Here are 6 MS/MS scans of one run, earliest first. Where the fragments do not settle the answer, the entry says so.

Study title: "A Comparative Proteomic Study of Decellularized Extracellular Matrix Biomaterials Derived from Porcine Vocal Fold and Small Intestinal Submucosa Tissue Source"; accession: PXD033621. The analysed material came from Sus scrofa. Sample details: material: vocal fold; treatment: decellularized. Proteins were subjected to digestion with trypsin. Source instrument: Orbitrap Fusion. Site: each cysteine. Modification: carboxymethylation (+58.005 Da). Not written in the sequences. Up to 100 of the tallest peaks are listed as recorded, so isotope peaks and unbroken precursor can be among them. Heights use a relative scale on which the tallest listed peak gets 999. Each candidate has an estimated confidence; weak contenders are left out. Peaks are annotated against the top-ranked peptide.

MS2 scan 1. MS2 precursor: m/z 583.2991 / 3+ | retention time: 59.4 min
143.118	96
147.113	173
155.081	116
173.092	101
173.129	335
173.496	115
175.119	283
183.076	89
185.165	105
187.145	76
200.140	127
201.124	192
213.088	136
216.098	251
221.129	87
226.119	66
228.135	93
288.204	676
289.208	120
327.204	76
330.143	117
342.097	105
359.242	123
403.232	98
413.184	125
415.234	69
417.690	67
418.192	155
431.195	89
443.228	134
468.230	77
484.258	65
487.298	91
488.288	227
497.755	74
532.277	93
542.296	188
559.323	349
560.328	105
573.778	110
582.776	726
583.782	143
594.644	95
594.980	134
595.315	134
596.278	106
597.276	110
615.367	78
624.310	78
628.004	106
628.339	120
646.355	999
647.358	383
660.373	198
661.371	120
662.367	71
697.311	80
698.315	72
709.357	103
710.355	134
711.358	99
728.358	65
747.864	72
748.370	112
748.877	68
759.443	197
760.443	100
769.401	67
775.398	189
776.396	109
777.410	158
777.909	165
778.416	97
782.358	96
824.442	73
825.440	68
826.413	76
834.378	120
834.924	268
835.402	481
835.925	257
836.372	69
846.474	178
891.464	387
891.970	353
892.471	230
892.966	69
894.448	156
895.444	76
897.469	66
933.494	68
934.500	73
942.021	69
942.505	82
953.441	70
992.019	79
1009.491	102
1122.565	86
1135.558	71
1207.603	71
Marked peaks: 646.355 y6, 288.204 y2, 647.358 y6 M+1, 559.323 y5, 175.119 y1, 216.098 b2, 488.288 y4, 759.443 y7, 542.296 b5, 846.474 y8, 443.228 b4, 710.355 b7-H2O, 359.242 y3, 289.208 y2 M+1, 330.143 b3, 560.328 y5 M+1, 760.443 y7 M+1, 711.358 b7-H2O M+1, 327.204 internal NIV, 934.500 y9 M+1, 1135.558 y11, 415.234 a4, 933.494 y9, 728.358 b7
Call: SQNIVADSSSLSAEAIR, very high, 99%
Calculated monoisotopic mass: 1746.8748 Da

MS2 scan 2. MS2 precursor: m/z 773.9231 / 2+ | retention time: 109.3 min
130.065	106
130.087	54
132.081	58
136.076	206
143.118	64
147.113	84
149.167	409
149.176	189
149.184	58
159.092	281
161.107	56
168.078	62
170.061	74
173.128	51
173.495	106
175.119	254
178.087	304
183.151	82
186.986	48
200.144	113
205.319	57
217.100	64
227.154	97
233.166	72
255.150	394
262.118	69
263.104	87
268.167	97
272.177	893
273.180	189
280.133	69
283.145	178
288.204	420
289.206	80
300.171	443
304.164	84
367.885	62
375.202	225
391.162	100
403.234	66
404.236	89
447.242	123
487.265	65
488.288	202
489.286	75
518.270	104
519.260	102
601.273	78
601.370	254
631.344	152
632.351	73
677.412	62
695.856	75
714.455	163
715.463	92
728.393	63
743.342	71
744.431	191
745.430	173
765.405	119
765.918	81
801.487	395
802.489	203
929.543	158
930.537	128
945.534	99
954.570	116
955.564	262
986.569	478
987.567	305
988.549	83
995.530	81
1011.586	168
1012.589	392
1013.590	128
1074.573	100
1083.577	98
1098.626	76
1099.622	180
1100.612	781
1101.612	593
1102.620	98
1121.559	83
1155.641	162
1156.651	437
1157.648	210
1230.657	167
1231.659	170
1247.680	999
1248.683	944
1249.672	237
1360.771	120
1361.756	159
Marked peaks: 1247.680 y11, 1248.683 y11 M+1, 272.177 a2, 1100.612 y10, 1101.612 y10 M+1, 986.569 y9, 300.171 b2, 801.487 y7, 987.567 y9 M+1, 159.092 imm. W, 601.370 y5, 175.119 y1, 375.202 y3, 802.489 y7 M+1, 488.288 y4, 273.180 a2 M+1, 1231.659 y11-NH3 M+1, 1230.657 y11-NH3, 714.455 y6, 1155.641 b10-NH3, 929.543 y8, 447.242 b3, 1360.771 y12, 765.405 prec-NH3 2+, 1102.620 y10 M+2, 1083.577 y10-NH3, 715.463 y6 M+1, 304.164 y2, 601.273 b5-NH3, 262.118 internal FN
Call: WLFNGQSLLLAER, very high, 99%
Calculated monoisotopic mass: 1545.8304 Da

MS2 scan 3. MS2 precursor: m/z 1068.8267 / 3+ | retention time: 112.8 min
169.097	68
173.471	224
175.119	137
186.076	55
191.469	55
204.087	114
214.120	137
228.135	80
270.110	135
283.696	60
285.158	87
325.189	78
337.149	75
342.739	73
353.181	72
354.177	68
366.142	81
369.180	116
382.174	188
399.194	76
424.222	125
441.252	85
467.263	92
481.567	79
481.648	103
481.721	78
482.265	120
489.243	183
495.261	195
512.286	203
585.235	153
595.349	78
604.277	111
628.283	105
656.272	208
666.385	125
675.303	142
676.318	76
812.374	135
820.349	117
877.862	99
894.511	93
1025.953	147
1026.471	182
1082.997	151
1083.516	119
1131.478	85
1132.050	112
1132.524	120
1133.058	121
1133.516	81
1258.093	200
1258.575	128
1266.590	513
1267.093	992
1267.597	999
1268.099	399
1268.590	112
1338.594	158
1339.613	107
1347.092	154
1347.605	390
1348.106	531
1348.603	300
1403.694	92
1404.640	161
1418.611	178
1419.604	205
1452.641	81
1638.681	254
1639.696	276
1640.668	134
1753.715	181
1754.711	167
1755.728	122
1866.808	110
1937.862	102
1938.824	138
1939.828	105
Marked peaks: 1267.597 y24 2+ M+2, 1267.093 y24 2+ M+1, 1266.590 y24 2+, 1268.099 y24 2+ M+3, 1639.696 y15 M+1, 1638.681 y15, 656.272 b7-NH3, 1419.604 y13 M+1, 512.286 b6, 1258.093 y24-NH3 2+, 495.261 b6-NH3, 382.174 b5-NH3, 489.243 y4, 1753.715 y16, 1418.611 y13, 1754.711 y16 M+1, 1338.594 y25-NH3 2+, 1347.092 y25 2+, 1025.953 y19 2+, 675.303 y6, 214.120 b3, 175.119 y1, 270.110 internal PGD, 812.374 y7, 1755.728 y16 M+2, 482.265 internal PGDVI, 369.180 internal PGDV, 1132.050 y21 2+, 604.277 y5, 1866.808 y17, 1937.862 y18, 285.158 b4, 1131.478 y10, 228.135 internal NL, 595.349 internal PGDVIL, 399.194 b5
Call: AAAANLCPGDVILAIDGYGTESMTHADAQDR, very high, 99%
Calculated monoisotopic mass: 3203.4499 Da

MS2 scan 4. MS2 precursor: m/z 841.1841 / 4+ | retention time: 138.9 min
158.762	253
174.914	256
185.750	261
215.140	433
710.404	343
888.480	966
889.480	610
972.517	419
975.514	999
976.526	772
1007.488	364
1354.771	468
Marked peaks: 975.514 y9, 888.480 y8, 976.526 y9 M+1, 889.480 y8 M+1, 215.140 b2
Call: LTGLTSSISEMILGHLFSQEELSGNSELIQK, low, 60%

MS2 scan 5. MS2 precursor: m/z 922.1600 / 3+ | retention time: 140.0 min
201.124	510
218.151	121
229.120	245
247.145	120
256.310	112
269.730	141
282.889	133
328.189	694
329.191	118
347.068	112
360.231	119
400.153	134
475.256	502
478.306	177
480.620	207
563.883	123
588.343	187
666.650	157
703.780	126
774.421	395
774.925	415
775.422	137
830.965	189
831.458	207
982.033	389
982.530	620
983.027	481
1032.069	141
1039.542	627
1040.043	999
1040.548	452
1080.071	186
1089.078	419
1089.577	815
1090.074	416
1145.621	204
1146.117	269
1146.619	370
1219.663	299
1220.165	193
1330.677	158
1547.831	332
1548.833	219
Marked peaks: 1040.043 y20 2+ M+1, 1089.577 y21 2+ M+1, 328.189 b3, 1039.542 y20 2+, 982.530 y19 2+ M+1, 201.124 a2, 475.256 b4, 983.027 y19 2+ M+2, 1040.548 y20 2+ M+2, 1089.078 y21 2+, 1090.074 y21 2+ M+2, 774.925 y14 2+ M+1, 774.421 y14 2+, 982.033 y19 2+, 1146.619 y22 2+ M+2, 1547.831 y14, 1146.117 y22 2+ M+1, 229.120 b2, 1548.833 y14 M+1, 1145.621 y22 2+, 830.965 y15 2+, 588.343 b5, 1080.071 y21-H2O 2+, 478.306 y4, 775.422 y14 2+ M+2, 218.151 y2, 247.145 internal VF, 360.231 internal IVF, 329.191 b3 M+1
Call: DIVFLVDGSSALGPANFQAIRDFIAK, high, 90%
Calculated monoisotopic mass: 2763.4596 Da

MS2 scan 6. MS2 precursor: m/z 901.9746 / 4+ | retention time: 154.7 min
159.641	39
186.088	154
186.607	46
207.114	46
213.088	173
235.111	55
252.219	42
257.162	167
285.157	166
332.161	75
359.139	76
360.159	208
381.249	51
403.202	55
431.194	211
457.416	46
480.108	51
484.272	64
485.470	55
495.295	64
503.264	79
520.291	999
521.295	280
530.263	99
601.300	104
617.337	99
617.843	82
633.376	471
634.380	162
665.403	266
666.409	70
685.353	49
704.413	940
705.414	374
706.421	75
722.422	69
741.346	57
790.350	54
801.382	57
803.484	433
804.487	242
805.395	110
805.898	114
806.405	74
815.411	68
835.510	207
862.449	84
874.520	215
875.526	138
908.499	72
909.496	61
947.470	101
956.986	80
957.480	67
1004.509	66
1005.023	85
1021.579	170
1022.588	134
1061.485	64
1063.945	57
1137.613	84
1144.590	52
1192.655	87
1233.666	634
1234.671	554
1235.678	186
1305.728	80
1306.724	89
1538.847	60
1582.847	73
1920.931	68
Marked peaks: 520.291 y4, 704.413 y6, 1233.666 y11, 1234.671 y11 M+1, 633.376 y5, 803.484 y7, 705.414 y6 M+1, 521.295 y4 M+1, 665.403 b8, 804.487 y7 M+1, 874.520 y8, 431.194 internal PDFA, 360.159 internal PDF, 835.510 b10, 1235.678 y11 M+2, 213.088 internal PD, 1021.579 y9, 257.162 a4, 285.157 b4, 634.380 y5 M+1, 186.088 b3, 875.526 y8 M+1, 1022.588 y9 M+1, 601.300 internal PDFAVA, 617.337 y11 2+, 530.263 internal PDFAV, 1306.724 b15 M+1, 617.843 y11 2+ M+1, 1305.728 b15, 503.264 y4-NH3, 706.421 y6 M+2, 666.409 b8 M+1, 722.422 b9, 495.295 b6, 235.111 internal SF, 381.249 internal AVPI, 207.114 internal SF-CO
Call: GGAVPIGIGIGNADITEM(+15.99)QTISFIPDFAVAIPTFR, high, 90%
Calculated monoisotopic mass: 3603.8647 Da